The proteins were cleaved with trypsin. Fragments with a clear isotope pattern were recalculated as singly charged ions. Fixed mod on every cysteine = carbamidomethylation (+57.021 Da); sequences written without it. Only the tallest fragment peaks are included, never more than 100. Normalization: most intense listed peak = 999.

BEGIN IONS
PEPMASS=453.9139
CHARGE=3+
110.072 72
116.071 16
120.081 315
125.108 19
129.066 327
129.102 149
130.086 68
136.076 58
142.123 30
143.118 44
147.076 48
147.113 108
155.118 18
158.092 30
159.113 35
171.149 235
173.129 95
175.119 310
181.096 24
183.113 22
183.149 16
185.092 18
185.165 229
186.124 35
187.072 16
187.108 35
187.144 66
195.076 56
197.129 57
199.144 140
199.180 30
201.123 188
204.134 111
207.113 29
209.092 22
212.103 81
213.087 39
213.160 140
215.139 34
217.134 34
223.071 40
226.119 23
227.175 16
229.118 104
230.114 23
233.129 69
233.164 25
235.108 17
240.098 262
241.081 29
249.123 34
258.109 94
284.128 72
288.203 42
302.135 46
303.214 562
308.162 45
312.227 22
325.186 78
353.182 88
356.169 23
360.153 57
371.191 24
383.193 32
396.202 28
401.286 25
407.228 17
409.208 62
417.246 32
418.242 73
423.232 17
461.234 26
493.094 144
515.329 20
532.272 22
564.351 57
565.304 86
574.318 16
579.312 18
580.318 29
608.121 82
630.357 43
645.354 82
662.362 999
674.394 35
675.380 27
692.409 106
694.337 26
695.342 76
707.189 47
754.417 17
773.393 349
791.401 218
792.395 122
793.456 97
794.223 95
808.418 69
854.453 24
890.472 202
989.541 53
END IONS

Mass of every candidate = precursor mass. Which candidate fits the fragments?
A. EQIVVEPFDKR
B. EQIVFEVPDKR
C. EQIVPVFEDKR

A. Match counts for b and y ions: 11 for A, 7 for B and 7 for C.

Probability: 99%
Peak annotations: 120.081 imm. F, 158.092 y1-NH3, 171.149 internal VV-CO, 175.119 y1, 185.165 internal IV-CO, 199.144 internal VV, 201.123 internal VE-CO, 213.160 internal IV, 229.118 internal VE, 230.114 a2, 240.098 b2-H2O, 241.081 b2-NH3, 258.109 b2, 303.214 y2, 312.227 internal IVV, 353.182 b3-H2O, 360.153 internal PFD, 371.191 b3, 396.202 y6^2, 418.242 y3, 565.304 y4, 662.362 y5, 773.393 y6-H2O, 791.401 y6, 890.472 y7, 989.541 y8